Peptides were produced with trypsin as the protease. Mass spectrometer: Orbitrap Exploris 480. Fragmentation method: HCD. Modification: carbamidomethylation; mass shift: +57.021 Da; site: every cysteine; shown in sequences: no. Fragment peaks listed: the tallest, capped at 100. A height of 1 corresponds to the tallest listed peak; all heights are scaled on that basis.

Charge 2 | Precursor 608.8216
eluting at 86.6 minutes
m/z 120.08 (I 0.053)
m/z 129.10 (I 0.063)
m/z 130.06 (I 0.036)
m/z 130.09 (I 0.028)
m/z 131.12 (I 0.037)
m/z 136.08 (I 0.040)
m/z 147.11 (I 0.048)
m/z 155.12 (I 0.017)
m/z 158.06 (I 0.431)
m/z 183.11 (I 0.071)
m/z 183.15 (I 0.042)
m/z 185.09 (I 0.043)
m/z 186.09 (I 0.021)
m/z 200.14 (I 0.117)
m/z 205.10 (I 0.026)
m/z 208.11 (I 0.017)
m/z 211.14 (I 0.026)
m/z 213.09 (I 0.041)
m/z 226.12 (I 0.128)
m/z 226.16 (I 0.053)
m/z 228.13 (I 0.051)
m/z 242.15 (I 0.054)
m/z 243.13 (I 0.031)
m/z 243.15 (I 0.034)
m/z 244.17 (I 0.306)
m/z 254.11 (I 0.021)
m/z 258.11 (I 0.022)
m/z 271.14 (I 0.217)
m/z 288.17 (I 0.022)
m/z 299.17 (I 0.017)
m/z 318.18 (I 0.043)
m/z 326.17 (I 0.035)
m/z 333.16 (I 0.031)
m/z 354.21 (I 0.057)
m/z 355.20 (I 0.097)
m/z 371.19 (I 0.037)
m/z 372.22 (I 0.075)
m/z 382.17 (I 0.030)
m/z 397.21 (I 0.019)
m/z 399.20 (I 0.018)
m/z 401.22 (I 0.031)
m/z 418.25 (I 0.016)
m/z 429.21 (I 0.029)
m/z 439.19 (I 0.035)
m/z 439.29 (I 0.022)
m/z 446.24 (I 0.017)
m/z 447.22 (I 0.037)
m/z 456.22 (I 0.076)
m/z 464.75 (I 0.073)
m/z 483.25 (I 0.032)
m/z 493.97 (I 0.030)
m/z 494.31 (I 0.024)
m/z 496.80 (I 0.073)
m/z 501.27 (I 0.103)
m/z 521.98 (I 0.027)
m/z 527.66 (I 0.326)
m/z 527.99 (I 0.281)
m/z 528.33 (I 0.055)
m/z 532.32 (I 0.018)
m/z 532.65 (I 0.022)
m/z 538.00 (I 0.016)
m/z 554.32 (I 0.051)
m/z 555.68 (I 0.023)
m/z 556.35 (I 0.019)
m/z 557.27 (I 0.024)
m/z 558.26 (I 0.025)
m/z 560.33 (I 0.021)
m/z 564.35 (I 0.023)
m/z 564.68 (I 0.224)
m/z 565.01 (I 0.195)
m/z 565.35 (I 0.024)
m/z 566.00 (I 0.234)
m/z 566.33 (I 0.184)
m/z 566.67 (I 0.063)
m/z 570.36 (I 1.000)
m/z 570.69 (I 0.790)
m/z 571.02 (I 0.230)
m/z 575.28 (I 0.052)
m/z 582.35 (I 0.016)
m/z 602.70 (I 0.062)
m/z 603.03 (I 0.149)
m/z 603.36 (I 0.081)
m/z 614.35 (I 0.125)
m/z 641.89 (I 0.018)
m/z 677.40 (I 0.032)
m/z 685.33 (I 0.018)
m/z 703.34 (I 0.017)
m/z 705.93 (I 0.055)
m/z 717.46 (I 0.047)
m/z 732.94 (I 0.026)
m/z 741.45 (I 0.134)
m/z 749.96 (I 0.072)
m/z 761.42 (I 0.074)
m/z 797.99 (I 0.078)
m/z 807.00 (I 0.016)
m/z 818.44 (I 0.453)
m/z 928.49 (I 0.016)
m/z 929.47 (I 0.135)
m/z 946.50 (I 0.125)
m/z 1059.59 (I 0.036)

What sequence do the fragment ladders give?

The precursor's neutral mass is 1215.629 Da, given m/z 608.8216 and charge 2+.

Beginning at water plus a proton (19.018), read the y ions from the C-terminus:
y1 147.11: +128.09 = K
y2 244.17: +97.06 = P
y3 372.22: +128.05 = Q
y4 501.27: +129.05 = E
y5 614.35: +113.08 = L/I
y6 761.42: +147.07 = F
y7 818.44: +57.02 = G
y8 946.50: +128.06 = Q
y9 1059.59: +113.09 = L/I
From the final y ion to the full peptide (MH+): 157.05 = N with the terminal +43.01

Starting from a proton (1.007), the b series reads from the N-terminus:
b1 158.06: +157.05 = N with the terminal +43.01
b2 271.14: +113.08 = L/I
b3 399.20: +128.06 = Q
b4 456.22: +57.02 = G

Matched peptide: [+43.0058]-NLQGFLEQPK. Calculated mass: 1215.625 Da. Telling L from I takes more than these masses.

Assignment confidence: 85%
Peaks accounted for: 818.44: y7 | 158.06: b1 | 244.17: y2 | 271.14: b2 | 929.47: y8-NH3 | 614.35: y5 | 946.50: y8 | 501.27: y4 | 355.20: y3-NH3 | 456.22: b4 | 372.22: y3 | 761.42: y6 | 464.75: y8-H2O 2+ | 129.10: y1-H2O | 354.21: y3-H2O | 120.08: imm(F) | 226.16: y2-H2O | 147.11: y1 | 318.18: internal-GFL | 371.19: internal-LEQ | 447.22: internal-GFLE | 130.06: a1 | 1059.59: y9 | 439.19: b4-NH3 | 243.15: a2 | 483.25: y4-H2O | 333.16: internal-QGF | 382.17: b3-NH3 | 130.09: y1-NH3 | 254.11: b2-NH3 | 399.20: b3 | 299.17: internal-LQG | 446.24: internal-LQGF | 928.49: y8-H2O